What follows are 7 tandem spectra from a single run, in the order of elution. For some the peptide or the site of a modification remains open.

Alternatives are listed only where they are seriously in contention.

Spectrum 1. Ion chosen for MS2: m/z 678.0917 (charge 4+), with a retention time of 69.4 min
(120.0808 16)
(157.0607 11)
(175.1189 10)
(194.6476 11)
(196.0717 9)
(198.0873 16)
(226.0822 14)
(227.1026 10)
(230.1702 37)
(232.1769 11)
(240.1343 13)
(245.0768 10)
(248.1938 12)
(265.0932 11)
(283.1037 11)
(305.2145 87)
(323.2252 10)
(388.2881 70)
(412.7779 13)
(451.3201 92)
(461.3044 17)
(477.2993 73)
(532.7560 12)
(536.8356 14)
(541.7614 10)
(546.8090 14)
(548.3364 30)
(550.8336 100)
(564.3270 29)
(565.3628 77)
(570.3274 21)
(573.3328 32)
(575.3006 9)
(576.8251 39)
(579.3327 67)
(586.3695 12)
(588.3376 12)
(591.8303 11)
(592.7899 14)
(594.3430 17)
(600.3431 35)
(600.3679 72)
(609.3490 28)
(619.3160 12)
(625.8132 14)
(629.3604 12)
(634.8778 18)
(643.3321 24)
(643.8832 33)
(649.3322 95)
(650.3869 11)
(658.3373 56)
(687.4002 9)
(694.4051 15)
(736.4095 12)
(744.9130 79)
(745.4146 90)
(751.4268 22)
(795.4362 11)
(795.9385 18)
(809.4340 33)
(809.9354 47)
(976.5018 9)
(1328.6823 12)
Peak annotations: 550.8336 -> b4++ | 451.3201 -> y1 | 745.4146 -> b8++ isotope | 305.2145 -> tag ion | 744.9130 -> b8++ | 565.3628 -> y2 | 477.2993 -> b3++ | 600.3679 -> b5++ | 809.9354 -> b9++ isotope | 643.8832 -> b6++ | 809.4340 -> b9++ | 548.3364 -> y2-NH3 | 751.4268 -> y4 | 634.8778 -> b6-H2O++ | 120.0808 -> Imm-F | 694.4051 -> y3 | 412.7779 -> b2++ | 687.4002 -> b7++
ID: [TMTpro]-SK[TMTpro]EFVSSDESSS[Phospho]GENK[TMTpro]
Certainty: 35%
Alternatives: [TMTpro]-SK[TMTpro]EFVSSDES[Phospho]SSGENK[TMTpro] (30%); [TMTpro]-SK[TMTpro]EFVSSDESS[Phospho]SGENK[TMTpro] (30%)
Positional isomers that this scan does not fully resolve.
Source protein: FACT complex subunit SSRP1 (SSRP1, Q08945)

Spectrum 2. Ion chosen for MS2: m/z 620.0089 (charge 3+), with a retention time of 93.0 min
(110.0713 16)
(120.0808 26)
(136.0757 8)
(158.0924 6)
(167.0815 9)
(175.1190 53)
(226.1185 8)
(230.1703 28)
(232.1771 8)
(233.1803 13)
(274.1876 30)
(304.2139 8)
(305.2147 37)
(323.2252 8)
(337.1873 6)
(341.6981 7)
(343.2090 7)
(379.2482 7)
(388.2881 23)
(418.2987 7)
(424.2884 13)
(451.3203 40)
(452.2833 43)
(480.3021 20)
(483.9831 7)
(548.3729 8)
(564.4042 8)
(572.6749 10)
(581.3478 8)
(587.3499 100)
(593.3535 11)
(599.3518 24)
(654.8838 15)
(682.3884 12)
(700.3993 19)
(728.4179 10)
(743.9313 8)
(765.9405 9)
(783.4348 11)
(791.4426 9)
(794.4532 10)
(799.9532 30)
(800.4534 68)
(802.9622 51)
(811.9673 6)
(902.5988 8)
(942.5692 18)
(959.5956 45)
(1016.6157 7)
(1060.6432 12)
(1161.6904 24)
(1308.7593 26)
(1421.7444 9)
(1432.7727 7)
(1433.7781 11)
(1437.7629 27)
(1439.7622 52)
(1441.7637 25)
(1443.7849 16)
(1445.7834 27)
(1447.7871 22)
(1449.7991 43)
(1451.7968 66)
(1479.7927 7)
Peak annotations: 587.3499 -> prec-H3PO4+++ | 175.1190 -> y1 | 959.5956 -> y6-H3PO4 | 452.2833 -> b1 | 305.2147 -> tag ion | 274.1876 -> y2 | 1308.7593 -> y9-H3PO4 | 120.0808 -> Imm-F | 599.3518 -> b2 | 1161.6904 -> y8-H3PO4 | 480.3021 -> y6-H3PO4++ | 700.3993 -> b3 | 654.8838 -> y9-H3PO4++ | 424.2884 -> a1 | 682.3884 -> b3-H2O | 1060.6432 -> y7-H3PO4 | 783.4348 -> b4-H2O | 743.9313 -> b8-H3PO4++ | 343.2090 -> y3-H3PO4 | 158.0924 -> y1-NH3
ID: [TMTpro]-FFTTPSK[TMTpro]S[Phospho]VR
Certainty: 90%
Alternatives: [TMTpro]-FFTTPS[Phospho]K[TMTpro]SVR (5%)
Positional isomers that this scan does not fully resolve.
Source protein: Ribosomal L1 domain-containing protein 1 (RSL1D1, O76021)

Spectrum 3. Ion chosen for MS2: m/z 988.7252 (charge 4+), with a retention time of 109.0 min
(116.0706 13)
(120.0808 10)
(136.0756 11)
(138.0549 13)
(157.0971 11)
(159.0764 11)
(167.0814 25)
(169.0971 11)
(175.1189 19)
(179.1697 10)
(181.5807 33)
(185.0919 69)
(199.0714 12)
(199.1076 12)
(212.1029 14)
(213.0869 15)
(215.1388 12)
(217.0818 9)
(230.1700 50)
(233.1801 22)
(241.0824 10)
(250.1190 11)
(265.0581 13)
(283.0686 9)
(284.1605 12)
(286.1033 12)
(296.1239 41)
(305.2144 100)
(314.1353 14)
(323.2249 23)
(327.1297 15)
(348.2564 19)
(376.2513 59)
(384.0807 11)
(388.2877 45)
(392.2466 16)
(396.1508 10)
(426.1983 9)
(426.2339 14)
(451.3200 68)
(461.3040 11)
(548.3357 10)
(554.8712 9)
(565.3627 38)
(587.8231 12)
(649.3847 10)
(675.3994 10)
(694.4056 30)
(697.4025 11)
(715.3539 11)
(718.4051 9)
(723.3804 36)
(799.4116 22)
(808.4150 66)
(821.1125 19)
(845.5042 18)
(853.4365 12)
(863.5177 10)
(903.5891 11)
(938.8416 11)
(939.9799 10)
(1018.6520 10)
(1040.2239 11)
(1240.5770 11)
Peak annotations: 305.2144 -> tag ion | 185.0919 -> y2-H3PO4 | 808.4150 -> b13-H3PO4++ | 376.2513 -> b1 | 723.3804 -> b11++ | 348.2564 -> a1 | 845.5042 -> int. PVSEK[TMTpro] | 426.2339 -> int. PVSAA | 314.1353 -> y3-H3PO4 | 265.0581 -> y2-H2O | 116.0706 -> y1 | 587.8231 -> b8++ | 853.4365 -> b18+++ | 284.1605 -> int. PVS | 384.0807 -> int. DST[Phospho] | 675.3994 -> b4 | 649.3847 -> int. SEK[TMTpro] | 283.0686 -> y2
ID: [TMTpro]-APTTVEDRVGDST[Phospho]PVSEK[TMTpro]PVSAAVDANASES[Phospho]P
Certainty: 65%
Alternatives: [TMTpro]-APTTVEDRVGDS[Phospho]TPVSEK[TMTpro]PVSAAVDANASES[Phospho]P (15%)
Positional isomers that this scan does not fully resolve.

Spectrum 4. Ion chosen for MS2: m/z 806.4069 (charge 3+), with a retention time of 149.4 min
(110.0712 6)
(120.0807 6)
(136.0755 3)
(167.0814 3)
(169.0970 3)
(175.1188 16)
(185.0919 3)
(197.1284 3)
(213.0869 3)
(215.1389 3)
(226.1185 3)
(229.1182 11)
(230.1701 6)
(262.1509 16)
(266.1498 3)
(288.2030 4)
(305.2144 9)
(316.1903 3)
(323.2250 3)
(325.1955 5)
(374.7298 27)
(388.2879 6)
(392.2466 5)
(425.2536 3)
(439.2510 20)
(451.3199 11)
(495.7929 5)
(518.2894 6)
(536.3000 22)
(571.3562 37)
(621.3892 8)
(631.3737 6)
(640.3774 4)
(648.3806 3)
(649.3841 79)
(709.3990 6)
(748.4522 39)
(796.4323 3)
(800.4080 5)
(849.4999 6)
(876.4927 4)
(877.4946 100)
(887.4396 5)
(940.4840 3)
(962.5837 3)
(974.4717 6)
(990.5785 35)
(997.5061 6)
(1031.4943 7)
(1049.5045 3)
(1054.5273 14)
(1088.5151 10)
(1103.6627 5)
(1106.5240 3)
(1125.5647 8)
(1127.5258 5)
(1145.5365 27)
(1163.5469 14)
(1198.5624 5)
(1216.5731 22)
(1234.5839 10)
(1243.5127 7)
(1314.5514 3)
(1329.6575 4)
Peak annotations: 877.4946 -> b6 | 649.3841 -> b4 | 748.4522 -> b5 | 571.3562 -> y5 | 990.5785 -> b7 | 1145.5365 -> y12-H3PO4 | 536.3000 -> b3 | 1216.5731 -> y13-H3PO4 | 262.1509 -> y2 | 175.1188 -> y1 | 229.1182 -> int. VE | 1088.5151 -> y11-H3PO4 | 305.2144 -> tag ion | 621.3892 -> a4 | 1031.4943 -> y10-H3PO4 | 1243.5127 -> y12 | 849.4999 -> a6 | 631.3737 -> b4-H2O | 974.4717 -> y9-H3PO4 | 518.2894 -> b3-H2O | 887.4396 -> y8-H3PO4 | 392.2466 -> b1 | 800.4080 -> prec-H2O+++ | 1103.6627 -> b8 | 640.3774 -> y6-H3PO4 | 1329.6575 -> y14-H3PO4 | 962.5837 -> a7 | 197.1284 -> int. PV | 1314.5514 -> y13
ID: [TMTpro]-SGSIVELIAGGGSSC[Carbamidomethyl]S[Phospho]PVLSR
Certainty: 99%
Source protein: Huntingtin (HTT, P42858)

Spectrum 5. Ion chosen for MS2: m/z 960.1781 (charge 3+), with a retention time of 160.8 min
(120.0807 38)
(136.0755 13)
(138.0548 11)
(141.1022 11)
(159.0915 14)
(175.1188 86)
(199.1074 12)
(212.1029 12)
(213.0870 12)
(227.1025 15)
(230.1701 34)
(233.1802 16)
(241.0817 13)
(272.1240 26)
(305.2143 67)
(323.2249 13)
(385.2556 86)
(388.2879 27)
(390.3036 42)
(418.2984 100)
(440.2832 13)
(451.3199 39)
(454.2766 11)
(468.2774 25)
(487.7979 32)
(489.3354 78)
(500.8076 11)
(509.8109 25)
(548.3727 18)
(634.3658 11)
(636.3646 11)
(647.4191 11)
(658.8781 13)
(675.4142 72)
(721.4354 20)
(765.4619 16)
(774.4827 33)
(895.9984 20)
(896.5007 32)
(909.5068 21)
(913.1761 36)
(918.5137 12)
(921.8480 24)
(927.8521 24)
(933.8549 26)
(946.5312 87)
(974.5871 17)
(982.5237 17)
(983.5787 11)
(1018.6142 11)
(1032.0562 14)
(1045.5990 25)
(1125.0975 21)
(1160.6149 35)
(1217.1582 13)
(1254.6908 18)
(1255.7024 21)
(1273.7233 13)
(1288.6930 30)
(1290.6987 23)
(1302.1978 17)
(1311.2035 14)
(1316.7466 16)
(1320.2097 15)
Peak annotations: 418.2984 -> b1 | 946.5312 -> b6 | 175.1188 -> y1 | 385.2556 -> y3 | 489.3354 -> b2 | 675.4142 -> b3 | 305.2143 -> tag ion | 390.3036 -> a1 | 120.0807 -> Imm-F | 774.4827 -> b4 | 272.1240 -> int. VGD | 1045.5990 -> b7 | 509.8109 -> y9-H3PO4++ | 765.4619 -> y7-H3PO4 | 227.1025 -> int. EP | 159.0915 -> Imm-W | 199.1074 -> int. TP | 647.4191 -> a3 | 1018.6142 -> y9-H3PO4 | 454.2766 -> y4-H3PO4
ID: [TMTpro]-LAWVGDVFTATPAEPRPLTS[Phospho]PLR
Certainty: 98%
Source protein: Protein PRRC2A (PRRC2A, P48634)

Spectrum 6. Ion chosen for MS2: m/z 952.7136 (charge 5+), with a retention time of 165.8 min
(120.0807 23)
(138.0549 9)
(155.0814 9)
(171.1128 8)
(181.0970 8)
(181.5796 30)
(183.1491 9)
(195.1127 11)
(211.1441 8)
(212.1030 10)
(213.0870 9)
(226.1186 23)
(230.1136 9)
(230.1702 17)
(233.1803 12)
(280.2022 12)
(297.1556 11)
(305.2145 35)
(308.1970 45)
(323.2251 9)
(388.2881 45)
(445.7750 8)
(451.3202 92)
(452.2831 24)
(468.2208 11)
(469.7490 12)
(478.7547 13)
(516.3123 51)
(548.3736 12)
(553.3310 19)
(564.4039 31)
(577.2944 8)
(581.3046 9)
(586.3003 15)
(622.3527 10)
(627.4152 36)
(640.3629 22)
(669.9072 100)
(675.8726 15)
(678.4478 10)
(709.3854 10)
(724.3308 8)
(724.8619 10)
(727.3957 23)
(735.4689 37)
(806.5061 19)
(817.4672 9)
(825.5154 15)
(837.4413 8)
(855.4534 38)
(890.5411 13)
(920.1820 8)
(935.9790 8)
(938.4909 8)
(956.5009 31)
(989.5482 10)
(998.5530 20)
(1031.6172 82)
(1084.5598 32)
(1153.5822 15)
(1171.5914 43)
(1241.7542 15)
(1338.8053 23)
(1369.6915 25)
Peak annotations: 669.9072 -> y11++ | 451.3202 -> y1 | 1031.6172 -> y8 | 516.3123 -> y8++ | 308.1970 -> int. PPL | 1171.5914 -> b8 | 855.4534 -> b5 | 735.4689 -> y4 | 627.4152 -> int. PPK[TMTpro] | 305.2145 -> tag ion | 1084.5598 -> b7 | 564.4039 -> y2 | 956.5009 -> b6 | 1369.6915 -> b10 | 452.2831 -> b1 | 120.0807 -> Imm-F | 727.3957 -> b4 | 1338.8053 -> y11 | 226.1186 -> int. PGA | 640.3629 -> b3 | 998.5530 -> b13++ | 806.5061 -> y5 | 553.3310 -> b2 | 1241.7542 -> y10 | 1153.5822 -> b8-H2O | 825.5154 -> int. PTPPK[TMTpro] | 297.1556 -> int. PGAA | 468.2208 -> int. PGAAGN | 195.1127 -> int. PP | 678.4478 -> y3 | 709.3854 -> b4-H2O | 212.1030 -> int. QT-H2O | 622.3527 -> b3-H2O | 989.5482 -> b13-H2O++ | 155.0814 -> int. PG | 183.1491 -> int. PL-CO | 230.1136 -> int. QT | 837.4413 -> b5-H2O | 211.1441 -> int. PL | 938.4909 -> b6-H2O | 171.1128 -> int. LG
ID: [TMTpro]-FTSSQTQSPTPPK[TMTpro]PPS[Phospho]PSFELGLSSFPPLPGAAGNLK[TMTpro]
Certainty: 60%
Alternatives: [TMTpro]-FTSSQTQSPTPPK[TMTpro]PPSPS[Phospho]FELGLSSFPPLPGAAGNLK[TMTpro] (15%); [TMTpro]-FTSSQTQSPTPPK[TMTpro]PPSPSFELGLS[Phospho]SFPPLPGAAGNLK[TMTpro] (10%); [TMTpro]-FTSSQTQSPTPPK[TMTpro]PPSPSFELGLSS[Phospho]FPPLPGAAGNLK[TMTpro] (10%)
Positional isomers that this scan does not fully resolve.
Source protein: La-related protein 4B (LARP4B, Q92615)

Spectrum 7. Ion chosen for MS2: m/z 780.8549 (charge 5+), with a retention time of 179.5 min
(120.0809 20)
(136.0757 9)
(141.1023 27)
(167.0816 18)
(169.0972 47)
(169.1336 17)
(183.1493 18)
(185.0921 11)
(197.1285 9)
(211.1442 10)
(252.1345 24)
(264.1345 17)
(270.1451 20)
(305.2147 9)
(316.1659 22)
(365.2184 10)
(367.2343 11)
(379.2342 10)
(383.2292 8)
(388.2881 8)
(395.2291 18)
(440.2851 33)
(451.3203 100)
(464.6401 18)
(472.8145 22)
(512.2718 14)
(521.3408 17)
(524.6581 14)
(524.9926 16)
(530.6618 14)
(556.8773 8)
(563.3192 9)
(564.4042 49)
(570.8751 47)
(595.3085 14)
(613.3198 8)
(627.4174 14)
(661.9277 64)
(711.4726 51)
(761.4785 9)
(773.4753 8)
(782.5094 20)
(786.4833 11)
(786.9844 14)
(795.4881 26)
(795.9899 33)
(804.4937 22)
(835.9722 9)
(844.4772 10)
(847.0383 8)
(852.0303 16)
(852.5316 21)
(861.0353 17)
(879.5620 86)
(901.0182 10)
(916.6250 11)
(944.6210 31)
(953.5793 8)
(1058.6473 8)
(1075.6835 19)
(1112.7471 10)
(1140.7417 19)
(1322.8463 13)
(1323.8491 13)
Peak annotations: 451.3203 -> y1 | 879.5620 -> y5 | 661.9277 -> b10-H3PO4++ | 711.4726 -> y3 | 564.4042 -> y2 | 570.8751 -> b8++ | 169.0972 -> int. PA | 440.2851 -> y5++ | 944.6210 -> b6 | 141.1023 -> int. PA-CO | 252.1345 -> int. PAT-H2O | 472.8145 -> b6++ | 804.4937 -> b13-H3PO4++ | 316.1659 -> int. PAF | 782.5094 -> y4 | 270.1451 -> int. PAT | 120.0809 -> Imm-F | 1140.7417 -> b8 | 1075.6835 -> y7 | 183.1493 -> int. LP-CO | 395.2291 -> int. LPSP | 167.0816 -> int. PS-H2O | 169.1336 -> int. PV-CO | 521.3408 -> b7++ | 861.0353 -> b14-H3PO4++ | 512.2718 -> int. PATLE | 627.4174 -> b9++ | 1323.8491 -> b10-H3PO4 isotope | 1322.8463 -> b10-H3PO4 | 185.0921 -> int. PS | 916.6250 -> a6 | 211.1442 -> int. LP | 901.0182 -> b14-H2O++ | 844.4772 -> b13-H2O++ | 365.2184 -> int. PVPA | 379.2342 -> int. PLPA | 1112.7471 -> a8 | 305.2147 -> tag ion | 197.1285 -> int. PV | 563.3192 -> int. PSPLPA | 613.3198 -> int. PATLET | 383.2292 -> int. LPAT | 1058.6473 -> y7-NH3
ID: [TMTpro]-RLGSLLPVLS[Phospho]PTSLPSPLPATLETPVPAFLK[TMTpro]
Certainty: 85%
Source protein: Nestin (NES, P48681)

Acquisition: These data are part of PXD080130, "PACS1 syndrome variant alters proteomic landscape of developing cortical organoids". Sampled organism(s): Homo sapiens. Proteins were digested with trypsin. Fragmentation was carried out by HCD, with Orbitrap Fusion Lumos as the instrument.